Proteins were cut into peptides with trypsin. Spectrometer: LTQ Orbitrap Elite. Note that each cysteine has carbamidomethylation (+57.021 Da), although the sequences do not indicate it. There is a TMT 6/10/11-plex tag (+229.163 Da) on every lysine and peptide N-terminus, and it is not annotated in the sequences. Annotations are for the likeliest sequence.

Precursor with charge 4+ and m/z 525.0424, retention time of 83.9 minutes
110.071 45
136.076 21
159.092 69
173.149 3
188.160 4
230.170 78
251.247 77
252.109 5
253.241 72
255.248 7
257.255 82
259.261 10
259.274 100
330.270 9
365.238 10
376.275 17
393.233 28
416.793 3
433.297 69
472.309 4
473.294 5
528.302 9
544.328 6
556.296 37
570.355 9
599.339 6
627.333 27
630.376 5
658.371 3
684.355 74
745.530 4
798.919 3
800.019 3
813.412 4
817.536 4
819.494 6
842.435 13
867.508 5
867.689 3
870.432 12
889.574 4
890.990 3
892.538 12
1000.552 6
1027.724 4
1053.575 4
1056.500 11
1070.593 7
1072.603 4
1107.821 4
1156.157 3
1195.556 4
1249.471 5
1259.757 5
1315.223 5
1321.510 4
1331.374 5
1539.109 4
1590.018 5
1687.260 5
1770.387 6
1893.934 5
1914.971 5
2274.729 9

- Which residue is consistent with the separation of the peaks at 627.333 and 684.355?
  They sit 57.022 apart, and that matches glycine (G) (residue mass 57.021).

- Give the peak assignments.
  230.17 = intact tag, 684.36 = b4, 433.30 = y2, 159.09 = Imm-W, 110.07 = Imm-H, 556.30 = b2, 393.23 = b1, 627.33 = b3, 136.08 = Imm-Y, 376.28 = y1, 842.44 = a5, 870.43 = b5, 1056.50 = b7, 365.24 = a1, 528.30 = a2, 570.36 = y3, 544.33 = int ADK, 599.34 = a3, 473.29 = int DK, 252.11 = int NH, 472.31 = int KN, 658.37 = int ADKN

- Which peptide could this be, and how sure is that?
  YYAGWADKNHGK (prob. 99%)

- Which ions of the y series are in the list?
  y1, y2 and y3.

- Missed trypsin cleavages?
  Count: 1. Location: after K8.